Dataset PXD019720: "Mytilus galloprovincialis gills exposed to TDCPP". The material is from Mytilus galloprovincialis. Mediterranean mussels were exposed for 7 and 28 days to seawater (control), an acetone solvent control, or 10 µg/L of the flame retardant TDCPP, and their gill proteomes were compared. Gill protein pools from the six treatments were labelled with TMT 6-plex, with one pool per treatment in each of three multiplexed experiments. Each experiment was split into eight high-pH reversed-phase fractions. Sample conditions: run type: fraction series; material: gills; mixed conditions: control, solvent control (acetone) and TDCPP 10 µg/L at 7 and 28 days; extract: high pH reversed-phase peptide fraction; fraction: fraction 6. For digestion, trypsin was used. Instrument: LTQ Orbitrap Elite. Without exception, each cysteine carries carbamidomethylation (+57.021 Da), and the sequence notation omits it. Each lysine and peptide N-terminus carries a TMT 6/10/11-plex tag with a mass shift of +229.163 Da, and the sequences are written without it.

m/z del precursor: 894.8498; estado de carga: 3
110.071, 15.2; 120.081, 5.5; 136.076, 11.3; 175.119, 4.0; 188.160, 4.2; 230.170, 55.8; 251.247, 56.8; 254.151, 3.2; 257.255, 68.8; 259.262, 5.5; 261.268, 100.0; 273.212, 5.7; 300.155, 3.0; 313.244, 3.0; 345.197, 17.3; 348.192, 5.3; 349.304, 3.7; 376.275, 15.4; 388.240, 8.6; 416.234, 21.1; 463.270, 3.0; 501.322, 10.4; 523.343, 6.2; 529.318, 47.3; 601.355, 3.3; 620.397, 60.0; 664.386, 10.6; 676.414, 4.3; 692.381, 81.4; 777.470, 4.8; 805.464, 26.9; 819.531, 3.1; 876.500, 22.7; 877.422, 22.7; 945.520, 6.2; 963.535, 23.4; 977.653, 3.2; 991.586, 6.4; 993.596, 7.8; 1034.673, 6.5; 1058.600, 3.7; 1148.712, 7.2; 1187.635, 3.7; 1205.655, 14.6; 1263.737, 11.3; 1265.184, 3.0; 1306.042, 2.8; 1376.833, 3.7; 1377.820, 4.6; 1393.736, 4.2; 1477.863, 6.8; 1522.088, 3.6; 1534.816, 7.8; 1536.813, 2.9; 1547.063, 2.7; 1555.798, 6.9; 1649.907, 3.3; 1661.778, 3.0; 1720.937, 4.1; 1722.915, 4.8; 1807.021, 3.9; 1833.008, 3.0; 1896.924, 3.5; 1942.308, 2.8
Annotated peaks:
y(1)	376.28
y(2)	523.34
y(3)	620.40
y(4)	977.65
y(5)	1034.67
y(6)	1148.71
y(7)	1263.74
y(8)	1376.83
y(9)	1477.86
y(12)	1807.02
b(1)	345.20
b(2)	416.23
b(3)	529.32
b(4)	692.38
b(5)	805.46
b(6)	876.50
b(7)	963.54
b(9)	1205.66
b(12)	1534.82
b(7)-H2O	945.52
b(8)-H2O	1058.60
a(2)	388.24
a(3)	501.32
a(4)	664.39
a(5)	777.47
internal ALY	348.19
Imm-F	120.08
Imm-Y	136.08
whole tag	230.17
Shortlist: {"DALYIASLETLDNGKPFK": "99%"}
Molecular formula: C115[13C]12H203N24[15N]3O35
Calculated monoisotopic mass: 2681.5249 Da
Precursor error: +1.0 ppm
Matched intensity: 57%
Backbone bonds with an ion: 16 of 17
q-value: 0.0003